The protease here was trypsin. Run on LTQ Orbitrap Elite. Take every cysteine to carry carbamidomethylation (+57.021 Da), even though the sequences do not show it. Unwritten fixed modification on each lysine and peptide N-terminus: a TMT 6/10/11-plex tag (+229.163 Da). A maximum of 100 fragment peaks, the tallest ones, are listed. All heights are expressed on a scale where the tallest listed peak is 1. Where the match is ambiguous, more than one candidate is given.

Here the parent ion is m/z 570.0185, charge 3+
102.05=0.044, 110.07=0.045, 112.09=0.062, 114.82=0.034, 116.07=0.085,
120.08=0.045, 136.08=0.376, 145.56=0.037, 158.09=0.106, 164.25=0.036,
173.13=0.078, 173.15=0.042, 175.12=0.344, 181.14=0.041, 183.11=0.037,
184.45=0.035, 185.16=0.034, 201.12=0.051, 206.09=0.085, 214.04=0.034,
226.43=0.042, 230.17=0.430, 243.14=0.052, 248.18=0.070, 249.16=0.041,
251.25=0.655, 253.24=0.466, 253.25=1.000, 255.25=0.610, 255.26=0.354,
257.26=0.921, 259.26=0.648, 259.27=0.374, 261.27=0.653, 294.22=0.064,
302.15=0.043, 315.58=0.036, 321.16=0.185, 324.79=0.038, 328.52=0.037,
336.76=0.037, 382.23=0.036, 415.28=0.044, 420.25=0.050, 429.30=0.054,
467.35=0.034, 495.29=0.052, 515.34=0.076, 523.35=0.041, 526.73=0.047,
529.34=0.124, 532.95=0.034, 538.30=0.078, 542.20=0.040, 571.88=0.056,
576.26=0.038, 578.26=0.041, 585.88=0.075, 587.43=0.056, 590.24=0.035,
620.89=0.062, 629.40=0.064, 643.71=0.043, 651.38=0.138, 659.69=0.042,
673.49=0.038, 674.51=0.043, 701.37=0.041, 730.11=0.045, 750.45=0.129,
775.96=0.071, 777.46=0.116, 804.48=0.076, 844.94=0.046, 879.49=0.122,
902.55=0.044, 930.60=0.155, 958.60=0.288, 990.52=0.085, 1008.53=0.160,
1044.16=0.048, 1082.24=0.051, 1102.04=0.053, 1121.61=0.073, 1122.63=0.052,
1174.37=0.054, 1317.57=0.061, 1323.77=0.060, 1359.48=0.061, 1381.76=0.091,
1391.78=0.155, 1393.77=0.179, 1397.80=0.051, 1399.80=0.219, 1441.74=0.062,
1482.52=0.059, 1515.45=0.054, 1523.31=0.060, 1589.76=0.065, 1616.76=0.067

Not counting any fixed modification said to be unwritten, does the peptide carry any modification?
No, none to report.

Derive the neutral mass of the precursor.
Mass (neutral) 1707.034 Da, computed as (m/z − 1.00728) × 3.

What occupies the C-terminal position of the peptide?
Residue: arginine (R).

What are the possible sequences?
KIEEVISLYR
Reliability: near certain, 99%
Close rivals: none

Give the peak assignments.
102.05 → imm. E
112.09 → imm. R-NH3
136.08 → imm. Y
158.09 → y1-NH3+
175.12 → y1+
230.17 → cleaved tag
294.22 → b1++
321.16 → y2-NH3+
415.28 → b3++
529.34 → b5++
538.30 → y4+
585.88 → b6++
587.43 → b1+
620.89 → b7-NH3++
629.40 → b7++
651.38 → y5+
750.45 → y6+
879.49 → y7+
930.60 → a4+
958.60 → b4+
990.52 → y8-H2O+
1008.53 → y8+
1121.61 → y9+

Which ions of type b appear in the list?
b1, b3, b4, b5, b6 and b7.

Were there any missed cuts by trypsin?
1: after K1.

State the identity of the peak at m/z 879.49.
The peak at m/z 879.49 is the ion y7+, which here means the last 7 residues (EVISLYR), charge 1+.